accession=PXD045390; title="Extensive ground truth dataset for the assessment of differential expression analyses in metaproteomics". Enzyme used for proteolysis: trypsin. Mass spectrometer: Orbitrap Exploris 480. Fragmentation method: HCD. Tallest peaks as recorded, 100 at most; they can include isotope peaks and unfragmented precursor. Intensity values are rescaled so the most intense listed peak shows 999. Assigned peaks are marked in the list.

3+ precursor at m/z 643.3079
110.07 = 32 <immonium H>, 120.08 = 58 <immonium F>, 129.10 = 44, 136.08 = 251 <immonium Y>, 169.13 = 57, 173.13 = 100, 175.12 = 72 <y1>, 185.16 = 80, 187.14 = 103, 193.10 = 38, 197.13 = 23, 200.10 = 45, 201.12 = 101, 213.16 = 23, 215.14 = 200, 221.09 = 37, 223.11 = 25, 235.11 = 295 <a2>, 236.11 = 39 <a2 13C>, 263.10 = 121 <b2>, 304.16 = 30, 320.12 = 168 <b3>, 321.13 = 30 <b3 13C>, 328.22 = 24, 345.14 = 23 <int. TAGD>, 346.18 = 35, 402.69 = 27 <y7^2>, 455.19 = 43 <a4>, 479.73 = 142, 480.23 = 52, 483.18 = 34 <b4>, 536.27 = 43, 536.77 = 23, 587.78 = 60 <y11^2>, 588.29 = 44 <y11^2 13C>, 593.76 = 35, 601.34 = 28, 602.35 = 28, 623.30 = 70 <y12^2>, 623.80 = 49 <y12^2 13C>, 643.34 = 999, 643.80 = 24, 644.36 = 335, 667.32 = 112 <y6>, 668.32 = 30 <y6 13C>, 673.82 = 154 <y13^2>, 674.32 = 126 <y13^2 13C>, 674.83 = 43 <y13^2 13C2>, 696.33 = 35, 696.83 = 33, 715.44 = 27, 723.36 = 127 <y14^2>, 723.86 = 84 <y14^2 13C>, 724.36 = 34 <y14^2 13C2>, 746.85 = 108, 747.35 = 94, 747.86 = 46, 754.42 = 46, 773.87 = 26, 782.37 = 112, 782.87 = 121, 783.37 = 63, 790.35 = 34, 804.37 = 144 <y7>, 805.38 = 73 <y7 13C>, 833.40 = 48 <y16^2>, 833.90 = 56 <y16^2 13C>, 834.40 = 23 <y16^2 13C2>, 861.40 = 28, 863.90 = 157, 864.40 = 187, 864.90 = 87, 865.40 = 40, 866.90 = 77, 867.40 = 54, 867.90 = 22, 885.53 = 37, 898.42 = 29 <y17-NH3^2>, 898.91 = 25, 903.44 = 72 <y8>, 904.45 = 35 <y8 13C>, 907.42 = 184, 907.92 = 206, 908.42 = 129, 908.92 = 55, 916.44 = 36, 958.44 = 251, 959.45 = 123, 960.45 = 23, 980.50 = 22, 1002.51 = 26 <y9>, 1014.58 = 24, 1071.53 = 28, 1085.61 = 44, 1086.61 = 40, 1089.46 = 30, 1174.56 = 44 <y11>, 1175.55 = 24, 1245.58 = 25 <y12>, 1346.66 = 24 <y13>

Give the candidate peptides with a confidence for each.
DFGYVTAGDVVHGQYGSR
Conf.: 0.90

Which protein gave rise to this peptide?
Monocarboxylate transport permease protein (mctP, Q1M7A2, Rhizobium johnstonii), residues 109 to 126 (shared; other genes: 5).

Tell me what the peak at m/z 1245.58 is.
At m/z 1245.58 the ion is y12, which denotes the last 12 residues (AGDVVHGQYGSR), charge 1+.